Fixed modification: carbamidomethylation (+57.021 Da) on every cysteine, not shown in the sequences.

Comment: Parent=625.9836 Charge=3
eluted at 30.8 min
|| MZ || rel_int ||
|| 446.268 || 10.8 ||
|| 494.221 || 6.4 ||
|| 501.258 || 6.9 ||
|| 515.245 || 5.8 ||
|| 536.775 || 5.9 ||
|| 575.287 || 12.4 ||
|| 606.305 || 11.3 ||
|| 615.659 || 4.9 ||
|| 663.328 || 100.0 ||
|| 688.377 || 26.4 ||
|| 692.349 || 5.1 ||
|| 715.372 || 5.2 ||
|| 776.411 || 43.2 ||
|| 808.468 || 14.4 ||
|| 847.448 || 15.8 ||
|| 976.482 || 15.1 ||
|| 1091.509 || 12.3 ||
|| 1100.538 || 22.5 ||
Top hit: IGKM[Oxidation]EIPDEALGCGLTR (prob. 0.99)
Mods: oxidation on M4
Chemical formula: C78H134N22O27S2
Theoretical neutral mass: 1874.9230 Da
Mass error: +3.2 ppm
Bond coverage: 9 of 16
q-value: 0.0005
Order taken from the database: I1-E5, G14-R17
Interpreted peaks: y4 = 446.27, b9^2 = 515.25, b5 = 575.29, y5 = 606.31, y6 = 663.33, b6 = 688.38, y7 = 776.41, y8 = 847.45, y9 = 976.48, y10 = 1091.51, b10 = 1100.54

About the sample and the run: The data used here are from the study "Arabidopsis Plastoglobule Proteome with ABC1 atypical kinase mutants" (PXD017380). Sampled organism(s): Arabidopsis thaliana. Proteins were cut into peptides with trypsin. Source instrument: Q Exactive.